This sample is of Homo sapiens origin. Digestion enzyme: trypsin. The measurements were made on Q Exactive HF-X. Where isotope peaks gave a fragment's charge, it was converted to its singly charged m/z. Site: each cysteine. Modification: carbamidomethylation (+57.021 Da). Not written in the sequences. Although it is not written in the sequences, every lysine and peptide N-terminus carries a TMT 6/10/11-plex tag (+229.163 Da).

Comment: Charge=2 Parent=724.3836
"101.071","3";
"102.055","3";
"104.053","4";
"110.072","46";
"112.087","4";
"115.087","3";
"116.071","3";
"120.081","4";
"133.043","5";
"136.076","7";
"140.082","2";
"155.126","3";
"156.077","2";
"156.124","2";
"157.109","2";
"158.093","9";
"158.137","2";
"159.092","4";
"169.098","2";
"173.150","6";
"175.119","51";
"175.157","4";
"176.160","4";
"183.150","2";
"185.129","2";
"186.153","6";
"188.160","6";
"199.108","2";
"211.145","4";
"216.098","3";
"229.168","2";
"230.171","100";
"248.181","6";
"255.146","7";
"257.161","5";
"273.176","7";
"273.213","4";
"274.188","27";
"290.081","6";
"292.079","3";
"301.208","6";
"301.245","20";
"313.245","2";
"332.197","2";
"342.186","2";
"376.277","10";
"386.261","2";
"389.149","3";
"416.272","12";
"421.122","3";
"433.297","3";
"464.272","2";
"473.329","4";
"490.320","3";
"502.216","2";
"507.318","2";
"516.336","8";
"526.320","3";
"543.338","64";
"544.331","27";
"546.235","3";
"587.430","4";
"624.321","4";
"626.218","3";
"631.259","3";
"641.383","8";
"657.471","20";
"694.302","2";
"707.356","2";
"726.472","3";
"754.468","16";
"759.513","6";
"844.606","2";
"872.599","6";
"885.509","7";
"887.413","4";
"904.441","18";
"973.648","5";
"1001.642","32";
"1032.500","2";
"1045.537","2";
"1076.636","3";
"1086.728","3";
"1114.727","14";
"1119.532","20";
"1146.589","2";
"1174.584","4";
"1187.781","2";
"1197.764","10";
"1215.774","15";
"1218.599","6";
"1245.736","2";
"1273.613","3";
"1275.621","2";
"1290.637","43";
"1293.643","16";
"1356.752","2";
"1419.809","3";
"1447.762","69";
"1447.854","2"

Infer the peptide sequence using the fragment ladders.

Converting the precursor at m/z 724.3836 (2+) to neutral mass gives 1446.753 Da.

y series, read from the C-terminus, starting from water plus a proton (19.018):
y1 175.119: +156.101 = R
y2 274.188: +99.069 = V
y 694.302: +420.114 = a stretch of undetermined residues
y 904.441: +210.139 = tentatively L/I + P, order unknown
y 1032.500: +128.059 = Q
y 1119.532: +87.032 = S
Remaining mass between the last y ion and MH+: 328.23 = V with the terminal +229.16

The b-ion series, read from the N-terminus, with a start of 1.007 (one proton):
b2 416.272: +415.265 = tentatively S + V, after taking off the terminal +229.16, order unknown
b3 544.331: +128.059 = Q
b4 641.383: +97.052 = P
b5 754.468: +113.085 = L/I
b6 885.509: +131.041 = M
b7 1045.537: +160.028 = C(+57.02)
b8 1174.584: +129.047 = E
Final b -> MH+ less water: 255.17 = tentatively R + V, order unknown

The sequence assigned to this spectrum is VSQPLMCEVR, and its computed mass is 1446.753 Da. Telling L from I takes more than these masses.

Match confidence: 99%
Ions assigned: 175.119 y1; 274.188 y2; 694.302 y5; 904.441 y7; 1032.500 y8; 1119.532 y9; 416.272 b2; 544.331 b3; 641.383 b4; 754.468 b5; 885.509 b6; 1045.537 b7; 1174.584 b8; 157.109 y1-H2O; 158.093 y1-NH3; 257.161 y2-NH3; 546.235 y4-NH3; 887.413 y7-NH3; 526.320 b3-H2O; 301.245 a1; 516.336 a3; 726.472 a5; 1146.589 a8; 1447.762 prec; 342.186 internal PLM; 389.149 internal CEV; 421.122 internal MCE; 502.216 internal PLMC; 631.259 internal PLMCE; 101.071 immonium Q; 102.055 immonium E; 104.053 immonium M; 112.087 immonium R-NH3; 133.043 immonium C(cam); 230.171 cleaved tag